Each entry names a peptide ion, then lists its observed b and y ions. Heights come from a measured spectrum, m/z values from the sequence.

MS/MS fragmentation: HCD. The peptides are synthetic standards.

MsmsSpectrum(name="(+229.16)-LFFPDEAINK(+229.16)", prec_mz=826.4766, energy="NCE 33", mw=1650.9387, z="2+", ions=[(343.254, 639, "b1"), (376.276, 210, "y1"), (490.323, 999, "b2"), (508.285, 50, "y7(2+)"), (581.819, 30, "y8(2+)"), (603.403, 120, "y3"), (637.391, 689, "b3"), (674.440, 140, "y4"), (734.444, 10, "b4"), (803.482, 290, "y5"), (849.471, 240, "b5"), (918.509, 50, "y6"), (978.513, 80, "b6"), (1015.562, 619, "y7"), (1049.551, 70, "b7"), (1162.635, 260, "b8"), (1276.677, 30, "b9"), (1309.699, 190, "y9")])

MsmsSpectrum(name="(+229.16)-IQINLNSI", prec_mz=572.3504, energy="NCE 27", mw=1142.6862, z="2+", ions=[(132.102, 90, "y1"), (219.134, 569, "y2"), (333.177, 140, "y3"), (343.254, 70, "b1"), (446.261, 40, "y4"), (471.313, 330, "b2"), (584.397, 430, "b3"), (698.440, 999, "b4"), (811.524, 829, "b5"), (925.567, 609, "b6"), (1012.599, 100, "b7")])

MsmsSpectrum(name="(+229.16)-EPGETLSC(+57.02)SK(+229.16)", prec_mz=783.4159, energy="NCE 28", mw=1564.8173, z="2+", ions=[(359.213, 999, "b1"), (376.276, 60, "y1"), (456.266, 30, "b2"), (463.308, 70, "y2"), (513.287, 20, "b3"), (604.313, 320, "y9(2+)"), (623.338, 80, "y3"), (642.330, 90, "b4"), (710.370, 170, "y4"), (743.377, 40, "b5"), (823.455, 70, "y5"), (856.461, 60, "b6"), (924.502, 100, "y6"), (943.493, 20, "b7"), (1053.545, 20, "y7"), (1110.566, 30, "y8"), (1207.619, 589, "y9")])

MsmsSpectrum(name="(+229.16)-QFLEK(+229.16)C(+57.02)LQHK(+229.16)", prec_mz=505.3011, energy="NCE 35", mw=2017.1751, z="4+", ions=[(120.081, 15, "F immonium"), (257.171, 98, "y2(2+)"), (321.200, 4, "y3(2+)"), (358.229, 40, "b1"), (376.276, 150, "y1"), (377.742, 2, "y4(2+)"), (424.593, 10, "y6(3+)"), (457.758, 6, "y5(2+)"), (505.297, 999, "b2"), (513.335, 209, "y2"), (548.310, 13, "b9(3+)"), (552.845, 173, "b5(2+)"), (554.325, 35, "y9(3+)"), (618.381, 35, "b3"), (632.860, 173, "b6(2+)"), (636.387, 8, "y6(2+)"), (641.393, 42, "y3"), (689.402, 85, "b7(2+)"), (700.908, 6, "y7(2+)"), (747.424, 17, "b4"), (753.431, 81, "b8(2+)"), (757.450, 2, "y8(2+)"), (830.984, 4, "y9(2+)"), (914.508, 2, "y5")])

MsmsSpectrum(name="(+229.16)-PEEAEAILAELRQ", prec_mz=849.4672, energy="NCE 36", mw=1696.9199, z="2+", ions=[(147.076, 380, "y1"), (416.262, 999, "y3"), (456.266, 450, "b2"), (557.317, 160, "y10(2+)"), (585.308, 410, "b3"), (616.341, 180, "y5"), (656.345, 230, "b4"), (729.425, 180, "y6"), (776.433, 639, "b12(2+)"), (856.425, 909, "b6"), (913.547, 460, "y8"), (969.509, 809, "b7"), (1042.589, 210, "y9"), (1082.593, 380, "b8"), (1113.626, 430, "y10"), (1153.630, 230, "b9"), (1242.669, 290, "y11"), (1282.673, 519, "b10")])

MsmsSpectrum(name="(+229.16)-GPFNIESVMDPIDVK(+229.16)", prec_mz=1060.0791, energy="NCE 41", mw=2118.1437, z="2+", ions=[(287.192, 400, "b1"), (376.276, 899, "y1"), (384.244, 80, "b2"), (475.344, 999, "y2"), (531.313, 200, "b3"), (590.371, 300, "y3"), (645.356, 829, "b4"), (758.440, 180, "b5"), (800.508, 729, "y5"), (887.482, 230, "b6"), (974.514, 300, "b7"), (1046.575, 80, "y7"), (1073.583, 80, "b8"), (1204.623, 60, "b9"), (1319.650, 180, "b10")])

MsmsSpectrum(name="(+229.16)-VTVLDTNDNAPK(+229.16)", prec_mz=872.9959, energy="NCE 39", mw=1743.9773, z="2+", ions=[(329.239, 420, "b1"), (376.276, 150, "y1"), (430.286, 410, "b2"), (473.328, 999, "y2"), (529.355, 280, "b3"), (544.366, 140, "y3"), (642.439, 130, "b4"), (658.409, 170, "y4"), (757.466, 240, "b5"), (773.435, 30, "y5"), (858.513, 30, "b6"), (887.478, 30, "y6"), (972.556, 20, "b7"), (988.526, 60, "y7"), (1087.583, 90, "b8"), (1103.553, 40, "y8"), (1201.626, 70, "b9"), (1216.637, 30, "y9"), (1272.663, 40, "b10"), (1315.706, 10, "y10"), (1416.753, 20, "y11")])

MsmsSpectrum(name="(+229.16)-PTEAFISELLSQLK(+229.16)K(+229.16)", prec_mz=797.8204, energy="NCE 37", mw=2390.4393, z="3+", ions=[(367.270, 120, "y2(2+)"), (376.276, 799, "y1"), (423.812, 180, "y3(2+)"), (428.271, 130, "b2"), (487.842, 220, "y4(2+)"), (531.358, 669, "y5(2+)"), (557.313, 410, "b3"), (587.900, 320, "y6(2+)"), (628.350, 450, "b4"), (644.442, 290, "y7(2+)"), (708.963, 100, "y8(2+)"), (733.534, 460, "y2"), (752.479, 380, "y9(2+)"), (775.419, 979, "b5"), (809.021, 220, "y10(2+)"), (846.618, 400, "y3"), (882.555, 350, "y11(2+)"), (888.503, 470, "b6"), (918.074, 440, "y12(2+)"), (974.676, 320, "y4"), (982.595, 110, "y13(2+)"), (1008.593, 460, "b14(2+)"), (1061.708, 999, "y5"), (1104.578, 799, "b8"), (1174.792, 440, "y6"), (1217.661, 470, "b9"), (1287.876, 170, "y7"), (1330.746, 190, "b10"), (1416.919, 100, "y8"), (1503.951, 240, "y9")])

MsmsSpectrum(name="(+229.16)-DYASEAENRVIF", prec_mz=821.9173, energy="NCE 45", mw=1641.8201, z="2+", ions=[(166.086, 40, "y1"), (279.170, 40, "y2"), (345.197, 999, "b1"), (508.260, 370, "b2"), (534.340, 40, "y4"), (579.298, 340, "b3"), (633.302, 60, "b9(2+)"), (648.383, 50, "y5"), (666.330, 250, "b4"), (795.372, 380, "b5"), (848.462, 60, "y7"), (866.409, 160, "b6"), (995.452, 70, "b7"), (1064.537, 20, "y9"), (1109.495, 40, "b8"), (1135.574, 20, "y10"), (1298.638, 50, "y11")])

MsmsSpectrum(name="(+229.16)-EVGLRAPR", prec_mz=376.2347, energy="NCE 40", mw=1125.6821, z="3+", ions=[(175.119, 999, "y1"), (250.159, 20, "y4(2+)"), (272.172, 150, "y2"), (335.211, 30, "y6(2+)"), (343.209, 160, "y3"), (359.213, 430, "b1"), (384.746, 90, "y7(2+)"), (392.748, 140, "b5(2+)"), (428.266, 10, "b6(2+)"), (458.281, 160, "b2"), (515.303, 330, "b3"), (612.394, 40, "y5"), (628.387, 70, "b4"), (669.415, 10, "y6")])

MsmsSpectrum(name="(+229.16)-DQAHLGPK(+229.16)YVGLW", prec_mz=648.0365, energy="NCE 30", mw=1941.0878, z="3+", ions=[(205.097, 180, "y1"), (318.181, 60, "y2"), (341.180, 999, "b4(2+)"), (345.197, 70, "b1"), (397.722, 370, "b5(2+)"), (426.232, 390, "b6(2+)"), (473.256, 20, "b2"), (474.271, 20, "y4"), (544.293, 300, "b3"), (546.326, 70, "y7(2+)"), (574.837, 80, "y8(2+)"), (631.379, 160, "y9(2+)"), (637.334, 30, "y5"), (653.388, 210, "b8(2+)"), (681.352, 380, "b4"), (699.908, 50, "y10(2+)"), (734.919, 120, "b9(2+)"), (735.427, 80, "y11(2+)"), (784.453, 110, "b10(2+)"), (794.436, 110, "b5"), (799.456, 40, "y12(2+)"), (812.964, 170, "b11(2+)"), (851.457, 60, "b6"), (869.506, 160, "b12(2+)"), (994.592, 20, "y6"), (1091.645, 100, "y7"), (1148.667, 230, "y8"), (1261.751, 50, "y9")])

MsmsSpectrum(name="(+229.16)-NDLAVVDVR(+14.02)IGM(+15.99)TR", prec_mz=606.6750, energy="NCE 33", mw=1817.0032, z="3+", ions=[(175.119, 30, "y1"), (344.213, 10, "b1"), (431.750, 999, "y7(2+)"), (459.240, 70, "b2"), (480.223, 10, "y4"), (572.324, 40, "b3"), (588.332, 20, "y10(2+)"), (593.308, 20, "y5"), (613.359, 10, "b9(2+)"), (643.361, 80, "b4"), (680.392, 20, "y12(2+)"), (742.430, 50, "b5"), (841.498, 20, "b6"), (956.525, 260, "b7")])

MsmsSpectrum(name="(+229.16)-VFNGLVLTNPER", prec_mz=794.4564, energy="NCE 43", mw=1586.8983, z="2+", ions=[(175.119, 999, "y1"), (304.162, 40, "y2"), (329.239, 949, "b1"), (401.214, 430, "y3"), (476.307, 270, "b2"), (515.257, 140, "y4"), (590.350, 240, "b3"), (616.305, 90, "y5"), (647.371, 609, "b4"), (729.389, 90, "y6"), (760.456, 629, "b5"), (828.457, 60, "y7"), (859.524, 320, "b6"), (941.541, 30, "y8"), (972.608, 80, "b7"), (998.563, 90, "y9"), (1073.656, 20, "b8"), (1112.606, 70, "y10"), (1187.699, 10, "b9"), (1259.674, 120, "y11")])

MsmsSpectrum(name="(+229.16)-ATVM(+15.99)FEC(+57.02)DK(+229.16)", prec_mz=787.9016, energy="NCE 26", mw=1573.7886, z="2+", ions=[(301.207, 428, "b1"), (376.276, 999, "y1"), (402.255, 285, "b2"), (501.323, 428, "b3"), (648.359, 143, "b4"), (651.333, 285, "y3"), (780.376, 571, "y4"), (927.444, 285, "y5"), (1074.480, 143, "y6"), (1199.527, 428, "b8"), (1274.596, 143, "y8")])